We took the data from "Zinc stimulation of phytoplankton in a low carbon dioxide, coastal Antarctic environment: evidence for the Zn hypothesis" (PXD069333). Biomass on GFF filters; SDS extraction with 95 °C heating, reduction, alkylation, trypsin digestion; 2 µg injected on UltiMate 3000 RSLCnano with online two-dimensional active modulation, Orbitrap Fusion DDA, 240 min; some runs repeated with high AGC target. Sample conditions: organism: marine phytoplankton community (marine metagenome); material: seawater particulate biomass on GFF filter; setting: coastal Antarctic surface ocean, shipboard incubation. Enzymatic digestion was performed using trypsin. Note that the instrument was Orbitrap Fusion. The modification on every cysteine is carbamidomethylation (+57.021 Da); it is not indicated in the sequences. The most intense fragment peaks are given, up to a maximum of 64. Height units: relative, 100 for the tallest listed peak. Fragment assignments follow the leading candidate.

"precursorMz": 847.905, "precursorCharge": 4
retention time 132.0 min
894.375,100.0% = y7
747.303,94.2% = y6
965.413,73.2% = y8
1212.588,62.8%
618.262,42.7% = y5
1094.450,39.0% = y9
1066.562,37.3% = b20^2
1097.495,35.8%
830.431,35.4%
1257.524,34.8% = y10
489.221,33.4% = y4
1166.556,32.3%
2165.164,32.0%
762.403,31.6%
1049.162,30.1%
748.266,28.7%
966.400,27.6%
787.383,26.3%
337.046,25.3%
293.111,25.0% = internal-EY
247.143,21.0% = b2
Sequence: FVPQRPDIAADKPLGVNSPEYEAFEECGPR (0.90)
PTMs: only the fixed ones
Elemental formula: C150H226N40O48S
Theoretical neutral mass: 3387.6194 Da
Share of listed intensity explained: 58%
Backbone bonds with an ion: 8 of 29
Observed mass: 3387.591 Da
Order not fixed by the main ion series: F1-V2, P3-E20, C27-R30